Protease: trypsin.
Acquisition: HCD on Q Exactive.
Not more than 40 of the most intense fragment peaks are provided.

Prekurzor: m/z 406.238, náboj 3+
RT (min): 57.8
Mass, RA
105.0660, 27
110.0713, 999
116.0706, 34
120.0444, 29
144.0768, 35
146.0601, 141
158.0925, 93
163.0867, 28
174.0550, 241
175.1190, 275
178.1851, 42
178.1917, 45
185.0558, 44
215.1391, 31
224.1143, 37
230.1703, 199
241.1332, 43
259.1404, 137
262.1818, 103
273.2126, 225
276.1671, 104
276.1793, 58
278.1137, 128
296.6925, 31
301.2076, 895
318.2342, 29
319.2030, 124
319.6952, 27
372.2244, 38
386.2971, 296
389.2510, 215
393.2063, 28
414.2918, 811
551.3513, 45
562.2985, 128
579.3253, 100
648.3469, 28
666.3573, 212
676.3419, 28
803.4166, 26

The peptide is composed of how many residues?
Length: 8 residues.

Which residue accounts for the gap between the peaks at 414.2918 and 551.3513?
The difference is 137.0595, which corresponds to histidine (H), residue mass 137.0589.

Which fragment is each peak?
175.1190 y1, 276.1671 y2, 389.2510 y3, 579.3253 y4, 666.3573 y5, 803.4166 y6, 301.2076 b1, 414.2918 b2, 551.3513 b3, 276.1793 b3²⁺, 319.6952 b4²⁺, 158.0925 y1-NH3, 259.1404 y2-NH3, 372.2244 y3-NH3, 562.2985 y4-NH3, 648.3469 y5-H2O, 393.2063 y6-H2O²⁺, 273.2126 a1, 386.2971 a2, 215.1391 LT internal, 278.1137 SW[+3.9949] internal, 110.0713 Imm-H, 230.1703 whole tag

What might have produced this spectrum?
- [+229.1629]-AIHSW[+3.9949]LTR, probability 90%

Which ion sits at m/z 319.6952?
Peak at m/z 319.6952, assigned b4²⁺: the first 4 residues (AIHS), charge 2+.

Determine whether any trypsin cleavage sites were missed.
It has none.

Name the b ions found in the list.
b1, b2, b3 and b4.

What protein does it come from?
Proteasome subunit beta type-4 (PSMB4, P28070), residues 132 to 139.